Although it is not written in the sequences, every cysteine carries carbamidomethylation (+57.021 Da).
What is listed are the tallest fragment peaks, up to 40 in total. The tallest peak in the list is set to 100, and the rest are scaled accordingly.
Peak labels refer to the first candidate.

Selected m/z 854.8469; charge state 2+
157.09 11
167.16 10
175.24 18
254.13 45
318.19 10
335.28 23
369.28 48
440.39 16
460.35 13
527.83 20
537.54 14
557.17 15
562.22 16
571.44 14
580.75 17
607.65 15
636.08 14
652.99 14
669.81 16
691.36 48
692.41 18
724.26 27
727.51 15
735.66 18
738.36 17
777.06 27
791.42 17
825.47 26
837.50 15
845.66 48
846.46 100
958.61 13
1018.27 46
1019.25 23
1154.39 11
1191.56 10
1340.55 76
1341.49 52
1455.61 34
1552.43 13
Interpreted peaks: y(1) = 175.24, y(2) = 335.28, y(5) = 691.36, y(9) = 1154.39, y(11) = 1340.55, y(12) = 1455.61, y(13) 2+ = 777.06, b(2) = 254.13, b(3) = 369.28, b(9) = 1018.27, y(1)-H2O = 157.09, y(2)-NH3 = 318.19, y(7)-H2O 2+ = 460.35, parent-H2O 2+ = 845.66, y(5) isotope = 692.41, b(9) isotope = 1019.25, y(11) isotope = 1341.49
Peptide: RPDGEGCMDLNECR
Posterior probability: 99%
Modifications: only the fixed ones | Chemical formula: C64H105N23O26S3 | Share of listed intensity explained: 55% | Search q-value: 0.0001 | Measured neutral mass: 1707.679 Da

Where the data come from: The material is from Danio rerio. The study characterises extracellular vesicles (exosomes) in zebrafish using CD63-pHluorin as a marker. EVs from cultured zebrafish fibroblasts were profiled first. Then EVs from dissociated 3 dpf embryos expressing CD63-pHluorin in the yolk syncytial layer were enriched by GFP-trap and compared with a background pull-down from non-expressing control embryos. Conditions of this sample: material: extracellular vesicles. Peptides were produced with trypsin as the protease. These are HCD spectra acquired on LTQ Orbitrap. Fragment masses are of low resolution, good to about 0.5 m/z.